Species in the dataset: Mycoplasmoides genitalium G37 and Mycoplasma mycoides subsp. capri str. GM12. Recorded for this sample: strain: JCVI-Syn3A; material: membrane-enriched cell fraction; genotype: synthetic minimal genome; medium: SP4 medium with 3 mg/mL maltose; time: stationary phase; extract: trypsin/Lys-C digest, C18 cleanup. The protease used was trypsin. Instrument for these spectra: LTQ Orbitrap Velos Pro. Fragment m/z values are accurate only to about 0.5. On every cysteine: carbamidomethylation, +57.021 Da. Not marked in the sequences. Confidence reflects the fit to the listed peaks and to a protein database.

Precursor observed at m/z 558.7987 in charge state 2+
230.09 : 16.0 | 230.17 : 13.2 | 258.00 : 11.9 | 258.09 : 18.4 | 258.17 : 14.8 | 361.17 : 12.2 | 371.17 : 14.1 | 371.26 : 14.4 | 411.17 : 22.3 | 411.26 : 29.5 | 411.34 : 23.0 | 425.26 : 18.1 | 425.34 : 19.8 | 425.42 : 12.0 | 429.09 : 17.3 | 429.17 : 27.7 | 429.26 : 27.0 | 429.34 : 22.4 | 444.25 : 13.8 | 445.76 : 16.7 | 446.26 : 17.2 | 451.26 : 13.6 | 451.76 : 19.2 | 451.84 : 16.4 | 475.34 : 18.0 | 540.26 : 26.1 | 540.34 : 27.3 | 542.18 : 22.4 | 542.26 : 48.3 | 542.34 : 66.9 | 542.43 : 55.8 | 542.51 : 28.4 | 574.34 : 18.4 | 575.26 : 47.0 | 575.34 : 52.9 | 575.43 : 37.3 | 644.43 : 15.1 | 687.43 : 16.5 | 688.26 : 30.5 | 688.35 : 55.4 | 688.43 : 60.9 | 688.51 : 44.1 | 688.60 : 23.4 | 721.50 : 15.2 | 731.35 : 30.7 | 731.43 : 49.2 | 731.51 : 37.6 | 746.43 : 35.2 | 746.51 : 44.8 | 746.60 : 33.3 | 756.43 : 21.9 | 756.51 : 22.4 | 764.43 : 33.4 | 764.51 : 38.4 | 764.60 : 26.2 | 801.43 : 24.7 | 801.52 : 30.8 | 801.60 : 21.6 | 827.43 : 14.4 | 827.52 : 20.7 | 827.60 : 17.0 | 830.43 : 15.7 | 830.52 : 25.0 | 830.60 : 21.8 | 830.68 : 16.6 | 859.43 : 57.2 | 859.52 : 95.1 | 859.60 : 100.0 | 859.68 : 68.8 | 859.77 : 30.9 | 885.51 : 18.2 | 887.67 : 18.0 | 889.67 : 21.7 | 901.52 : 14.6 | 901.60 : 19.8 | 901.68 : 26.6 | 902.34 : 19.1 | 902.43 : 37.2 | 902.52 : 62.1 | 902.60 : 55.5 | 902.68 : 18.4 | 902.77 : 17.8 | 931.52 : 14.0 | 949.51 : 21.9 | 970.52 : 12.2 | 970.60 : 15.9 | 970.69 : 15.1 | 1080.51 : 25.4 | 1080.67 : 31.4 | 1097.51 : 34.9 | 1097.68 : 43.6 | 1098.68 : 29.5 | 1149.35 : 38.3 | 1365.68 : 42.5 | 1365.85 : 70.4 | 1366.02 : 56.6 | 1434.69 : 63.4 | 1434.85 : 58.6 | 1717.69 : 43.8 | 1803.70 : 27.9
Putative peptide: DVTLIDVAN[Deamidated]R - 0.85; something unlisted - 0.15
Modifications: deamidation on N9
Mass error: +0.5 ppm
Intensity explained: 14%
Backbone bonds with an ion: 6 of 9
Observed mass: 1115.583 Da
Peak assignments:
mz,ion
542.34,b_5
902.52,y_8
688.43,y_6
575.34,y_5
801.52,y_7
411.26,b_4-H2O
429.17,b_4
756.51,b_7
827.52,b_8
451.76,y_8²⁺
885.51,y_8-NH3
361.17,y_3